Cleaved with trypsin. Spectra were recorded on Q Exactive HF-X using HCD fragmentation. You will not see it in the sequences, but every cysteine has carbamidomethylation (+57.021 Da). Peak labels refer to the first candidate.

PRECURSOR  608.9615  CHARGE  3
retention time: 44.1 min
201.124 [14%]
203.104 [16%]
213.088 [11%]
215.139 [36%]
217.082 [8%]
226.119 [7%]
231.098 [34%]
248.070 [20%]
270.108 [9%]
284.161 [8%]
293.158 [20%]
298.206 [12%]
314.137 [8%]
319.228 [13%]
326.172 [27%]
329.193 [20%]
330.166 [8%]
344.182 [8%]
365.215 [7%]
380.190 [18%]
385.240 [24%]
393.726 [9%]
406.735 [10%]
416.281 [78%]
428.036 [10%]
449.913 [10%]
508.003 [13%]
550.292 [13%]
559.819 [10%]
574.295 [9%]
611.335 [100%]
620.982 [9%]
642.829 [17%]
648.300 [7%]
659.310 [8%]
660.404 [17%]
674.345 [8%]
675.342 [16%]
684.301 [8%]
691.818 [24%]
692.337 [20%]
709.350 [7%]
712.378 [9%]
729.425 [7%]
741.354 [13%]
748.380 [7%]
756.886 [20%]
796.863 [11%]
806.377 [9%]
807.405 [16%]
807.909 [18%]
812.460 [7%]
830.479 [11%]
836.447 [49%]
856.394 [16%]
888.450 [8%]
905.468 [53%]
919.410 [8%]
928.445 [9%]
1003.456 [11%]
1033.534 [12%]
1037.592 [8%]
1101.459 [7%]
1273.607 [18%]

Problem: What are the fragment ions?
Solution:
203.10 → internal TE-28
213.09 → internal TE-18
215.14 → b2
217.08 → internal ES
226.12 → internal PQ
231.10 → internal TE
248.07 → internal SC
293.16 → internal CK(+4)
298.21 → y2
314.14 → internal PES
326.17 → b3-18
330.17 → internal TEV
344.18 → b3
380.19 → internal SCK(+4)
385.24 → y3
611.34 → y5
642.83 → y11-98^2
648.30 → y10^2
691.82 → y11^2
741.35 → y12^2
756.89 → y13-98^2
796.86 → y13-18^2
807.41 → y14-98^2
807.91 → y14-98^2 isotope
836.45 → y7
856.39 → y14^2
905.47 → y8-98
1037.59 → y9-98

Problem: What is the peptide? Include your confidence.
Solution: ITEVSCK(+4)S(ph)PQPESFK(+4) (confidence 99%)

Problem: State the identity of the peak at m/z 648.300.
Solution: m/z 648.300 is identified as y10^2, representing the last 10 residues (CKSPQPESFK), charge 2+.

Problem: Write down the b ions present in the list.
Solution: b2 and b3.

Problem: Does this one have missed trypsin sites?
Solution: Zero missed sites.